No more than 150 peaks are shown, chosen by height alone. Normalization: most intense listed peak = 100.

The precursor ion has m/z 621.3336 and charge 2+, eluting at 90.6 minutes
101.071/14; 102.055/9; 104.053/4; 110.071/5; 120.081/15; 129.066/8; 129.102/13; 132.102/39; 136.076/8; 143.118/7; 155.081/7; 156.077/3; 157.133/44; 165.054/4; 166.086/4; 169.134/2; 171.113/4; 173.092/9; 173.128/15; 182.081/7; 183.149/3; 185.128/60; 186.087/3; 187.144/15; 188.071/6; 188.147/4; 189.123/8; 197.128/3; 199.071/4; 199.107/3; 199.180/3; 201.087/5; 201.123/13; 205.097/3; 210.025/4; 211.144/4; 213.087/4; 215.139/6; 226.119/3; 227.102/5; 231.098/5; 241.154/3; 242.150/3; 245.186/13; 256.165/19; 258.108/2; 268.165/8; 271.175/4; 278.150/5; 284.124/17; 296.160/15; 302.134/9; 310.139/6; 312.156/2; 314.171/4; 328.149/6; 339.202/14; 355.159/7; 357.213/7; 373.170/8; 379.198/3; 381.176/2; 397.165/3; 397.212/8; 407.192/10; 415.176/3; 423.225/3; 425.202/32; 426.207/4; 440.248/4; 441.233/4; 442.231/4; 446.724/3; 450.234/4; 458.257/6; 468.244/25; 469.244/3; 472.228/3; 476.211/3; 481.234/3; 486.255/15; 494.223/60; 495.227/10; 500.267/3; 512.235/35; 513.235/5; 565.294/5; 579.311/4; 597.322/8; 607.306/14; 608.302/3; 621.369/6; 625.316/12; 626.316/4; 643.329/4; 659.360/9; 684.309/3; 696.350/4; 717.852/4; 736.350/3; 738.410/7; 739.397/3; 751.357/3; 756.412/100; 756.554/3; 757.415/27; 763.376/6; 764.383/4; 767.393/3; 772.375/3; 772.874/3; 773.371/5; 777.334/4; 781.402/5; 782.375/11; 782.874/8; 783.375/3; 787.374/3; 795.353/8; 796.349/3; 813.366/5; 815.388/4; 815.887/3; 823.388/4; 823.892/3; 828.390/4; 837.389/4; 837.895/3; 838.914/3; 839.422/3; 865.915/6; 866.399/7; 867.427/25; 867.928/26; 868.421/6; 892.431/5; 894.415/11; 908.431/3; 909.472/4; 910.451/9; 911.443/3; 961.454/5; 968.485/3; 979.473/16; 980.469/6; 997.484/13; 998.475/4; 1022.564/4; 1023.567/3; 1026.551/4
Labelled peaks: 132.102: y1 +L | 245.186: y2 +L | 659.360: y6 | 756.412: y7 +P | 185.128: b2 +AL | 256.165: b3 +A | 357.213: b4 +T | 486.255: b5 +E | 781.402: b8 +PPT | 910.451: b9 +E | 997.484: b10 +S | 968.485: y9-H2O | 339.202: b4-H2O | 468.244: b5-H2O | 565.294: b6-H2O | 979.473: b10-H2O | 157.133: a2 | 458.257: a5 | 278.150: int PPT-H2O | 284.124: int ATE-H2O | 296.160: int PPT | 302.134: int ATE | 310.139: int TEP-H2O | 328.149: int TEP | 425.202: int TEPP | 512.235: int PPTES | 625.316: int PPTESL | 102.055: imm E | 426.207: int TEPP isotope | 469.244: b5-H2O isotope | 513.235: int PPTES isotope | 626.316: int PPTESL isotope | 757.415: y7 isotope | 980.469: b10-H2O isotope
Leading candidate: ALATEPPTESLL
Estimated probability: 0.99
Other contenders: none close
Modifications: none | Elemental formula: C55H92N12O20 | Precursor error: -2.0 ppm | Bonds covered: 9 of 11 | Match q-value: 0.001 | Observed mass: 1240.653 Da

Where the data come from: The sample was taken from Homo sapiens. The sample: material: prefrontal cortex, sarkosyl-insoluble filament extract; clinical group: FTLD-TDP type C; extract: sarkosyl-insoluble, chymotrypsin digest; fraction: 2. Protein digestion was performed with chymotrypsin. Mass spectrometer: Q Exactive Plus. Fragmentation method: HCD.